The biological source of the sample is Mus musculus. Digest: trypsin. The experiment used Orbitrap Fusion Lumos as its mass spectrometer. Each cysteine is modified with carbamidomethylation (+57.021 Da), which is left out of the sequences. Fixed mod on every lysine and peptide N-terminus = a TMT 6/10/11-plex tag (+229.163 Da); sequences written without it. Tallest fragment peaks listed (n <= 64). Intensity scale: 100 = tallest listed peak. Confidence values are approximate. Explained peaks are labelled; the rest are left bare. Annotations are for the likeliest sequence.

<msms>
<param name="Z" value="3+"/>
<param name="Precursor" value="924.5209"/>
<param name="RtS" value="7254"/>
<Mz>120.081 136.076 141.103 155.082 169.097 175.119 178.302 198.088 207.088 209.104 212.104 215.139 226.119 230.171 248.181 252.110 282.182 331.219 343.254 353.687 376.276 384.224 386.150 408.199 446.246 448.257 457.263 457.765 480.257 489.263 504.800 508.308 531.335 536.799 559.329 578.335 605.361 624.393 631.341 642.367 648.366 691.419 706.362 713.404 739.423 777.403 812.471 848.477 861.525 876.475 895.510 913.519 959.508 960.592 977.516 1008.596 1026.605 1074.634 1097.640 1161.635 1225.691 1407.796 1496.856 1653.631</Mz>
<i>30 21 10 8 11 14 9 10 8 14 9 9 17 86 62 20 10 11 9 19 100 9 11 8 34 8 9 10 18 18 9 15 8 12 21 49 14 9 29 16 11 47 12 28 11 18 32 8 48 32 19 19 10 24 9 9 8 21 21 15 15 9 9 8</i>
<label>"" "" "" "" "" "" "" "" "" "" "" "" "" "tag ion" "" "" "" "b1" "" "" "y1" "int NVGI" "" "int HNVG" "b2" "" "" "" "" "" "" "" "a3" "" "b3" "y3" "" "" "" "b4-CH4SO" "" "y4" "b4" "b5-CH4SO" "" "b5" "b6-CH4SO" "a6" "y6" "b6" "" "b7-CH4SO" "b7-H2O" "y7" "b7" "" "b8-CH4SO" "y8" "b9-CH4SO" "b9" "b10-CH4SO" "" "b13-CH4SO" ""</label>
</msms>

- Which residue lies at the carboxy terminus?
  Lysine (K)

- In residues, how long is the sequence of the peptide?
  The peptide has 22 residues.

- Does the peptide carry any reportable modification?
  Yes. Reportable: oxidation on M4.

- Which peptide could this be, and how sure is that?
    TDLM(+15.99)AVTLAQSLAHNVGIISDK (prob. 0.99)

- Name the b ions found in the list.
  b1, b2, b3, b4, b5, b6, b7 and b9.

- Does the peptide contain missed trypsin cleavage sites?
  None were missed.

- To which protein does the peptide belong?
  Disintegrin and metalloproteinase domain-containing protein 22 (Adam22, Q9R1V6), residues 361 to 382.

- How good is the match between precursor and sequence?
  The m/z calculates to 924.5174, so the error is +3.8 ppm.